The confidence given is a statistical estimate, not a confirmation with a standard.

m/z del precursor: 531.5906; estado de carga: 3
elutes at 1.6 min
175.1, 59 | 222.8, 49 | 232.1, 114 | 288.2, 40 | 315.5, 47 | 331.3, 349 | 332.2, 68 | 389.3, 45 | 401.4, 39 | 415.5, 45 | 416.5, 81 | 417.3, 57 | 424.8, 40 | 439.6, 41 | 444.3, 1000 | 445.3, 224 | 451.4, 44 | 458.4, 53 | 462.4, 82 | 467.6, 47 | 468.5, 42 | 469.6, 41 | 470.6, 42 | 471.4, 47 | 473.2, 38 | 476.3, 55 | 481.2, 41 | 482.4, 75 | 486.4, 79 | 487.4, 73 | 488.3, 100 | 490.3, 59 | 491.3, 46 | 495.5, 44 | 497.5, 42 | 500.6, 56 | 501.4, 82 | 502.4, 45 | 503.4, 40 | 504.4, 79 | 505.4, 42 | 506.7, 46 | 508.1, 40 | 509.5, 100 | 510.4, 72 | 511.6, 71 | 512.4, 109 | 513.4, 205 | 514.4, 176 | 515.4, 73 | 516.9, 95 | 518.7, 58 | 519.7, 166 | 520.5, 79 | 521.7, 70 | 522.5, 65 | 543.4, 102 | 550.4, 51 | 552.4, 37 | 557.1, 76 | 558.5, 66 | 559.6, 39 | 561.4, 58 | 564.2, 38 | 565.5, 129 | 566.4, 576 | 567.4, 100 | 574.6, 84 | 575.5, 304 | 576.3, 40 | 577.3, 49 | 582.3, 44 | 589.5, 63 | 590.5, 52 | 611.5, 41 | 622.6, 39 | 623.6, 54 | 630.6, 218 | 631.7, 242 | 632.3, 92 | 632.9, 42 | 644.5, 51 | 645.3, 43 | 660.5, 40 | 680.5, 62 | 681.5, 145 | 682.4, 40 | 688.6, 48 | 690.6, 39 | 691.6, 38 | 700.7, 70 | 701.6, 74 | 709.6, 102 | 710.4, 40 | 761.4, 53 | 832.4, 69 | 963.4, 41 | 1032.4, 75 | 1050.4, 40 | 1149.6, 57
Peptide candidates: unassigned
Neutral mass: 1591.750 Da

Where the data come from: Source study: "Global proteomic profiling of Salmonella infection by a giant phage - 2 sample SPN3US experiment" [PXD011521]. The enzyme used for digestion was trypsin. Acquisition was done on LTQ Orbitrap Velos. Fragments were measured at unit resolution, so match them within 0.5 m/z.